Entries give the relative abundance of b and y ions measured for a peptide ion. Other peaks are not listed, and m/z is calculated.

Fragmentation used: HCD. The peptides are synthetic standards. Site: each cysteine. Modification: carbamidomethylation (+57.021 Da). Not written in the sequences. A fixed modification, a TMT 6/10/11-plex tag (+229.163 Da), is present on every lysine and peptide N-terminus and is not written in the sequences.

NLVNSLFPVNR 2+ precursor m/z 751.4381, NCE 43
175.119 50 y1
289.162 10 y2
344.213 100 b1
388.230 3 y3
457.297 59 b2
485.283 37 y4
556.366 32 b3
632.352 12 y5
670.409 28 b4
745.436 6 y6
757.441 42 b5
832.468 9 y7
870.525 22 b6
946.510 13 y8
1017.593 10 b7
1045.579 10 y9
1158.663 7 y10

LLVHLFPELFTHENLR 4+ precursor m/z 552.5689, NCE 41
175.119 12 y1
288.203 3 y2
334.677 11 y5++
343.254 21 b1
346.736 51 b4++
385.201 5 y6++
402.246 13 y3
403.279 16 b5++
456.338 55 b2
458.735 3 y7++
476.813 8 b6++
515.277 3 y8++
531.289 26 y4
555.407 100 b3
579.799 1 y9++
589.860 5 b8++
628.325 6 y10++
668.347 22 y5
692.466 22 b4
769.395 22 y6
805.550 7 b5
916.464 18 y7
952.618 4 b6
1029.548 9 y8
1158.590 5 y9
1255.643 3 y10

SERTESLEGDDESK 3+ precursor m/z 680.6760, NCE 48
301.677 33 b3++
317.202 42 b1
352.200 8 b4++
376.276 81 y1
416.722 48 b5++
446.245 100 b2
460.238 29 b6++
463.308 90 y2
516.780 8 b7++
581.301 18 b8++
592.350 44 y3
602.346 9 b3
609.812 7 b9++
667.325 28 b10++
703.394 2 b4
707.377 31 y4
724.839 28 b11++
822.404 6 y5
832.436 9 b5
879.426 20 y6
919.468 8 b6
1008.468 8 y7
1032.552 3 b7
1161.595 4 b8
1218.616 3 b9
1333.643 5 b10
1448.670 4 b11

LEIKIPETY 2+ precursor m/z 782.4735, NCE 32
182.081 3 y1
283.129 8 y2
343.254 23 b1
471.823 74 b4++
472.297 39 b2
509.224 19 y4
528.365 100 b5++
576.891 4 b6++
585.381 14 b3
622.308 3 y5
641.413 60 b7++
691.937 22 b8++
942.639 13 b4
979.566 7 y6
1055.723 11 b5
1092.650 6 y7
1221.693 8 y8

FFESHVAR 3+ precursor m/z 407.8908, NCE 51
175.119 100 y1
241.645 4 y4++
246.156 35 y2
345.224 35 y3
377.239 96 b1
482.283 4 y4
524.307 20 b2
569.315 2 y5
653.350 6 b3

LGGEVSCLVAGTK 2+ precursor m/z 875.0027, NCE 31
343.254 59 b1
376.276 48 y1
400.276 21 b2
457.297 13 b3
477.323 25 y2
534.345 86 y3
586.340 65 b4
605.382 100 y4
685.408 45 b5
704.450 43 y5
772.440 24 b6
817.534 19 y6
932.471 33 b7
977.565 19 y7
1045.555 44 b8
1064.597 47 y8
1144.623 58 b9
1163.666 22 y9
1215.661 35 b10
1272.682 11 b11
1292.708 5 y10
1349.730 9 y11
1373.730 12 b12
1406.751 38 y12

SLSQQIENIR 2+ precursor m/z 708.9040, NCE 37
175.119 78 y1
288.203 15 y2
317.202 63 b1
402.246 37 y3
430.286 37 b2
517.318 33 b3
531.289 11 y4
644.373 15 y5
645.377 48 b4
772.431 15 y6
773.435 100 b5
886.520 22 b6
900.490 15 y7
987.522 41 y8
1015.562 30 b7
1100.606 26 y9
1129.605 22 b8
1242.689 22 b9

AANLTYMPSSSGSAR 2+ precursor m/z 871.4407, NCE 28
175.119 54 y1
246.156 8 y2
301.207 83 b1
333.188 3 y3
372.244 61 b2
374.683 1 y8++
390.210 9 y4
477.242 11 y5
486.287 98 b3
564.274 10 y6
599.371 59 b4
651.306 7 y7
700.419 72 b5
748.358 94 y8
863.482 100 b6
879.399 47 y9
994.523 91 b7
1042.462 55 y10
1143.510 81 y11
1178.608 5 b9
1256.594 34 y12
1265.640 4 b10
1352.672 5 b11
1370.637 46 y13
1409.693 3 b12
1441.674 47 y14
1496.725 4 b13
1567.762 14 b14